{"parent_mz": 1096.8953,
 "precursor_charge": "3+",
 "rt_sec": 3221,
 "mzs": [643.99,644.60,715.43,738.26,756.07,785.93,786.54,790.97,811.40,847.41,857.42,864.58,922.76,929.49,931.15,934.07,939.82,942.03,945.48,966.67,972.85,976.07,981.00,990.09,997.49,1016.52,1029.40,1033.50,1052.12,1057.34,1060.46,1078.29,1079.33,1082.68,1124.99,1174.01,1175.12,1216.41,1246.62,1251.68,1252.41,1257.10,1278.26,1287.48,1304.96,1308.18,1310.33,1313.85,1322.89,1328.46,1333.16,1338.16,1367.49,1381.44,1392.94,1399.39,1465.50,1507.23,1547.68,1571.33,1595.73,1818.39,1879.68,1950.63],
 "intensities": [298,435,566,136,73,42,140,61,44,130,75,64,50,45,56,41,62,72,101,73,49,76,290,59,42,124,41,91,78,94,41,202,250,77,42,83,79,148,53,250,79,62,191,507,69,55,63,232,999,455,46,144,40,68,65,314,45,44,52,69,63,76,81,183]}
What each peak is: 1322.89 = b33 2+; 715.43 = y7; 1287.48 = b32 2+; 1328.46 = b15; 1399.39 = b16; 643.99 = y6; 981.00 = y24 2+; 1251.68 = b31 2+; 1313.85 = b33-H2O 2+; 1950.63 = b23; 1216.41 = b30 2+; 738.26 = b7-H2O; 847.41 = y21 2+; 1016.52 = y25 2+; 945.48 = y23 2+; 1174.01 = y30 2+; 1879.68 = b22; 976.07 = b23 2+; 756.07 = b7; 1381.44 = b16-H2O; 1595.73 = b18; 1507.23 = b37 2+
Assignment: SVDDLILSVGSGGGAAPVAAAAAPAAGGGAAAAPAAEEK - 90%
Mods: none; Molecular formula: C140H230N40O51; Monoisotopic mass: 3287.6634 Da; Explained intensity: 60%; Cleavages seen: 13 of 38; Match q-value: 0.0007; Taxon: Oryza sativa

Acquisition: Material from Oryza sativa was analysed. Sample details: material: undifferentiated cultured cells; extract: tryptic digest; fraction: SCX flow-through. Proteins were cut into peptides with trypsin. Instrument and fragmentation method: LTQ Orbitrap, CID. Fragment tolerance: 0.5 m/z.